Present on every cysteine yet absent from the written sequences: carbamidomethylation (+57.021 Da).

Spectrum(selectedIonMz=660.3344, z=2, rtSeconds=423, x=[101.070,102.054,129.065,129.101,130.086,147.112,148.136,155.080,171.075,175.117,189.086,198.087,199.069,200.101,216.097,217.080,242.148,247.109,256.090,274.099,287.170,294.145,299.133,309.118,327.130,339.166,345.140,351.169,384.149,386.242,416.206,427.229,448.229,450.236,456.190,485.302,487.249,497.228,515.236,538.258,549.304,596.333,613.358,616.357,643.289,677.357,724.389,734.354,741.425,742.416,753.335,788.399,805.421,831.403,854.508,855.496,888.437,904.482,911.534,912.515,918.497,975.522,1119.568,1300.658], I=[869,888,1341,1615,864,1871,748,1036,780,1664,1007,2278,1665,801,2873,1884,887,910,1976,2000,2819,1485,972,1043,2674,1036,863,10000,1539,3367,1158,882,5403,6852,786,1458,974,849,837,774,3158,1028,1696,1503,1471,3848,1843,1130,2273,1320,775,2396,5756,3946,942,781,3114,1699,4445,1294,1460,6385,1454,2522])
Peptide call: AGSEGLQQVVGM(+15.99)K (near certain, 99%)
Mods: oxidation on M12 | Chemical formula: C54H94N16O20S | Calculated monoisotopic mass: 1318.6551 Da | Error: -0.6 ppm | Share of listed intensity explained: 64% | Backbone bonds with an ion: 11 of 12 | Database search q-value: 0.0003 | Measured neutral mass: 1318.654 Da
Annotated peaks: 101.070 is a2; 102.054 is imm(E); 129.065 is b2; 129.101 is y1-H2O; 130.086 is y1-NH3; 147.112 is y1; 189.086 is int. SE-CO; 198.087 is b3-H2O; 199.069 is int. SE-H2O; 216.097 is b3; 217.080 is int. SE; 242.148 is int. LQ; 256.090 is int. GSE-H2O; 274.099 is int. GSE; 287.170 is y3-CH4SO; 294.145 is y2; 327.130 is b4-H2O; 345.140 is b4; 351.169 is y3; 384.149 is b5-H2O; 427.229 is int. GLQQ; 450.236 is y4; 485.302 is y5-CH4SO; 487.249 is a6; 497.228 is b6-H2O; 515.236 is b6; 549.304 is y5; 613.358 is y6-CH4SO; 643.289 is b7; 677.357 is y6; 741.425 is y7-CH4SO; 753.335 is b8-H2O; 788.399 is y7-NH3; 805.421 is y7; 854.508 is y8-CH4SO; 918.497 is y8; 975.522 is y9

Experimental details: The digestion used trypsin. MS/MS acquired on Orbitrap Fusion Lumos.